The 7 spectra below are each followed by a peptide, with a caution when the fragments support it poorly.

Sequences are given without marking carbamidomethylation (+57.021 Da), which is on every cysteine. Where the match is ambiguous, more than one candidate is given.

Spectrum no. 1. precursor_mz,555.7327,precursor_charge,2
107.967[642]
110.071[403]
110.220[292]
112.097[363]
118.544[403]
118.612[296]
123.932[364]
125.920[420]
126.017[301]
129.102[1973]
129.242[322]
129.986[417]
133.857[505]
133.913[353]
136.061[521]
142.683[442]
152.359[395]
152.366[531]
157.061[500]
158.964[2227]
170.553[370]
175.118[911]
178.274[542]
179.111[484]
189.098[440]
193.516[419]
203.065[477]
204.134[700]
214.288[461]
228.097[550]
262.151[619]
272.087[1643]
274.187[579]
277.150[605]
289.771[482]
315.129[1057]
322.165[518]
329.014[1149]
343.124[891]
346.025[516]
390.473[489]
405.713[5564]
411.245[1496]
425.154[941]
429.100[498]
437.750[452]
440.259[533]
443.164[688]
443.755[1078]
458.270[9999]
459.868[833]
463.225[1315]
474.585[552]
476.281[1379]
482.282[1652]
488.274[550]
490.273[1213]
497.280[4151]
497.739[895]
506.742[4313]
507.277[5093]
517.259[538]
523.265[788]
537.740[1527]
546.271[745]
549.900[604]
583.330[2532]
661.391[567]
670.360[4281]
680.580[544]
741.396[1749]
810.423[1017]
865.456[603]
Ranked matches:
- SDS[+79.9663]ASTAHVR (99%)
Mods: phosphorylation on S3; Precursor error: +0.5 ppm; Matched intensity: 34%; Neutral mass: 1109.451 Da
Peak identities:
175.118  y1
274.187  y2
411.245  y3
482.282  y4
583.330  y5
670.360  y6
741.396  y7
203.065  b2
810.423  y8-98
405.713  y8-98(2+)
463.225  y9-98(2+)
272.087  b3-98
343.124  b4-98
506.742  p-98(2+)
110.071  imm H

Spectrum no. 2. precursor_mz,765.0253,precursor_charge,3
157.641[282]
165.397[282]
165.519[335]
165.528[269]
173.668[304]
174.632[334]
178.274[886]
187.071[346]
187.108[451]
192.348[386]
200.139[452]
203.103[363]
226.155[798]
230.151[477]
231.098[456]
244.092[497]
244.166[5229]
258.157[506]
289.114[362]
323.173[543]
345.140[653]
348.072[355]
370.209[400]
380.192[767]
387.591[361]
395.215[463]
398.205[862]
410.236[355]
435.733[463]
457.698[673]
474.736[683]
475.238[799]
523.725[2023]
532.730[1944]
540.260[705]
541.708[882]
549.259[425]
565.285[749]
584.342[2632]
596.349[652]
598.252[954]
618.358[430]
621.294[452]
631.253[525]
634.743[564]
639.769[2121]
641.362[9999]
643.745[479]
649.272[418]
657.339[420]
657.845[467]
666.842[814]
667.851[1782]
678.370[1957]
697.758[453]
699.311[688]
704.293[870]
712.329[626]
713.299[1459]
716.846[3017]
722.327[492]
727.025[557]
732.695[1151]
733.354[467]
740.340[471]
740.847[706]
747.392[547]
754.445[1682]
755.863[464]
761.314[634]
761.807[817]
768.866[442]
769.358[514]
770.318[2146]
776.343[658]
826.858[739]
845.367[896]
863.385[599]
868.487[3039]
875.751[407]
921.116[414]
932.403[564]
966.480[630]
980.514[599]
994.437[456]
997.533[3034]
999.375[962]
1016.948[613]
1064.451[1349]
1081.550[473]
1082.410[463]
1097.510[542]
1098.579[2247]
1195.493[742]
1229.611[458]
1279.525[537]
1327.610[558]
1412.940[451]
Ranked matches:
- TRHT[+79.9663]SISSNMTENIGPGSVPK (50%)
- TRHTS[+79.9663]ISSNMTENIGPGSVPK (45%)
Neutral mass: 2292.054 Da
Peak identities (top candidate):
244.166  y2
584.342  y6
641.362  y7
754.445  y8
868.487  y9
997.533  y10
1098.579  y11
1229.611  y12
258.157  b2
395.215  b3
776.343  b6
863.385  b7
1064.451  b9
532.730  b9(2+)
1195.493  b10
598.252  b10(2+)
713.299  b12(2+)
770.318  b13(2+)
826.858  b14(2+)
932.403  b17(2+)
226.155  y2-18
980.514  y10-17
1081.550  y11-17
565.285  b5-98
678.370  b6-98
845.367  b7-18
966.480  b9-98
523.725  b9-18(2+)
1097.510  b10-98
549.259  b10-98(2+)
1279.525  b11-17
639.769  b11-18(2+)
1327.610  b12-98
704.293  b12-18(2+)
761.314  b13-18(2+)
761.807  b13-17(2+)
1016.948  b19-17(2+)
187.108  int(SV)
203.103  int(TE-28)
231.098  int(TE)
244.092  int(EN)
289.114  int(SSN)
345.140  int(TEN)

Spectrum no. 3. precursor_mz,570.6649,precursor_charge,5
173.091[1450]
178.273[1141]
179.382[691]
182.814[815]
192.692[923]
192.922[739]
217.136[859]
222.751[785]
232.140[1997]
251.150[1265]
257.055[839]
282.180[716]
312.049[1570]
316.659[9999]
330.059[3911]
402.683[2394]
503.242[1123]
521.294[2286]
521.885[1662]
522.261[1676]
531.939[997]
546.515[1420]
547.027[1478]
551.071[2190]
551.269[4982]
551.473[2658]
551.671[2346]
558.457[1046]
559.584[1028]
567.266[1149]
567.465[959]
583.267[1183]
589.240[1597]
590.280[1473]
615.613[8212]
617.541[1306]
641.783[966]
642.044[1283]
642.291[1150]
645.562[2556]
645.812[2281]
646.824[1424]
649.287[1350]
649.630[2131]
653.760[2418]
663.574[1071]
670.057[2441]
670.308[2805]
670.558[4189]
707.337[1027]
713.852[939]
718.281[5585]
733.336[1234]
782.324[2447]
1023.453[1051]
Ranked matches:
- TALHS[+79.9663]VSKTPAIKEEEEDGDERDGR (45%)
- TALHSVSKT[+79.9663]PAIKEEEEDGDERDGR (20%)
- TALHSVS[+79.9663]KTPAIKEEEEDGDERDGR (20%)
- T[+79.9663]ALHSVSKTPAIKEEEEDGDERDGR (5%)
Neutral mass: 2848.288 Da
Peak identities (top candidate):
232.140  y2
316.659  y5(2+)
402.683  y7(2+)
589.240  y10(2+)
653.760  y11(2+)
718.281  y12(2+)
782.324  y13(2+)
521.885  y13(3+)
559.584  y14(3+)
583.267  y15(3+)
615.613  y16(3+)
649.287  y17(3+)
173.091  b2
503.242  b9(2+)
551.071  p-98(5+)
567.266  p-17(5+)
251.150  int(LH)
282.180  int(PAI)
551.269  p-98(5+) M+1
551.473  p-98(5+) M+2
551.671  p-98(5+) M+3
567.465  p-17(5+) M+1
649.630  y17(3+) M+1

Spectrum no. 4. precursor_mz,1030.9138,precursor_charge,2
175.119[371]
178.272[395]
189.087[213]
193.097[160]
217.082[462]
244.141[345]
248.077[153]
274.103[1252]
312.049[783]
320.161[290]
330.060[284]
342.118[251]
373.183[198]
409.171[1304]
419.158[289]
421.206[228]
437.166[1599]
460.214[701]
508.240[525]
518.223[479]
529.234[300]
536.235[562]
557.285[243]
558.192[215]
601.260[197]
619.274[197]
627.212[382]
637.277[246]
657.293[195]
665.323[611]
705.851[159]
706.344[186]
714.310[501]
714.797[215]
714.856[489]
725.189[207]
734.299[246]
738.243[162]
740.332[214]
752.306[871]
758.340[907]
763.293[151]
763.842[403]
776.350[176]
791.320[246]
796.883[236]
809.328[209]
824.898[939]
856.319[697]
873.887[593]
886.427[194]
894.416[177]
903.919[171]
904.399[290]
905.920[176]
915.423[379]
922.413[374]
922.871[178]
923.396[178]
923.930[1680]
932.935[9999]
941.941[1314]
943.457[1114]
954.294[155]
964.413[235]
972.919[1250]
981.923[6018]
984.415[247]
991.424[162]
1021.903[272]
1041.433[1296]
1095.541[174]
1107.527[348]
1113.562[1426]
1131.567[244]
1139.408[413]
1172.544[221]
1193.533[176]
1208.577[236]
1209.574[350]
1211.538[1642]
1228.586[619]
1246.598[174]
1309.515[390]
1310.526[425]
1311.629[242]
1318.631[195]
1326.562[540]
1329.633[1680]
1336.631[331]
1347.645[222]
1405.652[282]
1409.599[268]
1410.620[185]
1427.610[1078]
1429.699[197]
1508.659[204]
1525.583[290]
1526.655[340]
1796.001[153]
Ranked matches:
- SEGYVTDGLGKTQS[+79.9663]SES[+79.9663]R (95%)
Mods: phosphorylation on S14 and phosphorylation on S17; Precursor error: -0.3 ppm; Matched intensity: 49%; Neutral mass: 2059.813 Da
Peak identities:
175.119  y1
342.118  y2
558.192  y4
725.189  y5
954.294  y7
1139.408  y9
1309.515  y11
1525.583  y13
763.293  y13(2+)
922.871  y16(2+)
217.082  b2
274.103  b3
437.166  b4
536.235  b5
637.277  b6
752.306  b7
809.328  b8
922.413  b9
1107.527  b11
1208.577  b12
1336.631  b13
244.141  y2-98
373.183  y3-98
460.214  y4-98
627.212  y5-98
856.319  y7-98
984.415  y8-98
1041.433  y9-98
1211.538  y11-98
1326.562  y12-98
1427.610  y13-98
714.310  y13-98(2+)
763.842  y14-98(2+)
873.887  y16-98(2+)
419.158  b4-18
518.223  b5-18
619.274  b6-18
734.299  b7-18
791.320  b8-18
904.399  b9-18
1318.631  b13-18
1405.652  b14-98
189.087  a2
409.171  a4
508.240  a5
894.416  a9
981.923  p-98(2+)
1021.903  p-18(2+)
320.161  int(GYV)
421.206  int(GYVT)
1209.574  b12 M+1
1310.526  y11 M+1

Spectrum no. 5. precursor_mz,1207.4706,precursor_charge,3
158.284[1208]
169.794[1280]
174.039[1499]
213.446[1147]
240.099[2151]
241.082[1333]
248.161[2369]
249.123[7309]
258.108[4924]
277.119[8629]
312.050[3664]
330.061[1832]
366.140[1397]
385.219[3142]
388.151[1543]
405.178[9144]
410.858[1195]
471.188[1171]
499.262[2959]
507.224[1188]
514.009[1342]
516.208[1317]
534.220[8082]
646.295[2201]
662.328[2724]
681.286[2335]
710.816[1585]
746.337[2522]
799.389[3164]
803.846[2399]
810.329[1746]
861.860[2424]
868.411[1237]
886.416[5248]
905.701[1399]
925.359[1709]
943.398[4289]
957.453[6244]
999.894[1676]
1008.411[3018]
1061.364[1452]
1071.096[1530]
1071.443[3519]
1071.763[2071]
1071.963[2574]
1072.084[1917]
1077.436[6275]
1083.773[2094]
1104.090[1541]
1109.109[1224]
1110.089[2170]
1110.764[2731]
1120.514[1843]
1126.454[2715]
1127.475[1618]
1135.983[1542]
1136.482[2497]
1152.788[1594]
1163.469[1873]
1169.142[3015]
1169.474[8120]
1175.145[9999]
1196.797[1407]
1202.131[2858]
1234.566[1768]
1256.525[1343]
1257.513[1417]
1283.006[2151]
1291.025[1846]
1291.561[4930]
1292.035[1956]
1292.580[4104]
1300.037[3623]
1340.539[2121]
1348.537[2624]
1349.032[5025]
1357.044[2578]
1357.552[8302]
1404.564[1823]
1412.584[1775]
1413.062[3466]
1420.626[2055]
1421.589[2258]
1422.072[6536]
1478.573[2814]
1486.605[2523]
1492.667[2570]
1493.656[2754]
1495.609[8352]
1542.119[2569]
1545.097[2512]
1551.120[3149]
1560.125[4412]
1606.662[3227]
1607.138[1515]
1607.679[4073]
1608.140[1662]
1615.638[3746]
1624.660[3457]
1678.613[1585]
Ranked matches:
- FEQEFEDS[+79.9663]EEEKEYDDAEGNYASHYNHTK (99%)
Mods: phosphorylation on S8; Precursor error: +1.4 ppm; Matched intensity: 40%; Neutral mass: 3619.390 Da
Peak identities:
248.161  y2
385.219  y3
499.262  y4
662.328  y5
799.389  y6
886.416  y7
957.453  y8
1120.514  y9
1234.566  y10
646.295  y11(2+)
1420.626  y12
710.816  y12(2+)
746.337  y13(2+)
803.846  y14(2+)
1135.983  y19(2+)
1348.537  y22(2+)
277.119  b2
405.178  b3
534.220  b4
681.286  b5
810.329  b6
925.359  b7
868.411  y7-18
1127.475  y19-17(2+)
1256.525  y21-17(2+)
1357.044  y23-98(2+)
1421.589  y24-98(2+)
388.151  b3-17
516.208  b4-18
1678.613  b27-17(2+)
249.123  a2
240.099  int(AEG-18)
258.108  int(AEG)
1136.482  y19(2+) M+1
1349.032  y22(2+) M+1
1422.072  y24-98(2+) M+1

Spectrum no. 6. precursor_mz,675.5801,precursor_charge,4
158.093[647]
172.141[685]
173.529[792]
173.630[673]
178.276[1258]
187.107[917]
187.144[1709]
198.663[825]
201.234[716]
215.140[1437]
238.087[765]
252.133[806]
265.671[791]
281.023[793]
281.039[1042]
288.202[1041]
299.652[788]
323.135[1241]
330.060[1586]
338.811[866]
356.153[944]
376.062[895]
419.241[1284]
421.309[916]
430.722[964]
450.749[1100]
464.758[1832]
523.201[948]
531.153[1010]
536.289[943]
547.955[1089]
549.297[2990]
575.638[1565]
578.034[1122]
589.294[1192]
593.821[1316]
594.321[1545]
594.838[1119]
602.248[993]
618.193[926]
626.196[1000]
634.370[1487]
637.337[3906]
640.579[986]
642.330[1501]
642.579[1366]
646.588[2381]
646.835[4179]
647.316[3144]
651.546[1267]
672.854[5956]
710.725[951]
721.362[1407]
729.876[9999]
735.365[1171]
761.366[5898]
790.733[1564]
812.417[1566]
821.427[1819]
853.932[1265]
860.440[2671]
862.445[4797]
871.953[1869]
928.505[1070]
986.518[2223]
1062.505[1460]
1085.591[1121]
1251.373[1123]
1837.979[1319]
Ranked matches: unidentified
Neutral mass: 2698.291 Da

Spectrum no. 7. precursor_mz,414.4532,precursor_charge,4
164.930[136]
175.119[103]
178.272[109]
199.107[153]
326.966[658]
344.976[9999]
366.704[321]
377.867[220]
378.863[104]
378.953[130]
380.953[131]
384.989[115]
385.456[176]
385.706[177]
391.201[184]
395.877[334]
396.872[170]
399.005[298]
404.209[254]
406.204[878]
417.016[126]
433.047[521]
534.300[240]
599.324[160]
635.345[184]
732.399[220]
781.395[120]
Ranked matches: none found
Neutral mass: 1653.784 Da

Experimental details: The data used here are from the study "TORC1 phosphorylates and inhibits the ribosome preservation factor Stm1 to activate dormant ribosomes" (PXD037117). Species listed for the study: Saccharomyces cerevisiae and Homo sapiens. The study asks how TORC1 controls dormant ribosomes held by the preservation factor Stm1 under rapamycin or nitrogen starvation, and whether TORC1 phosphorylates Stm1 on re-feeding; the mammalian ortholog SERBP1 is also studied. The measurements were made on Orbitrap Fusion Lumos.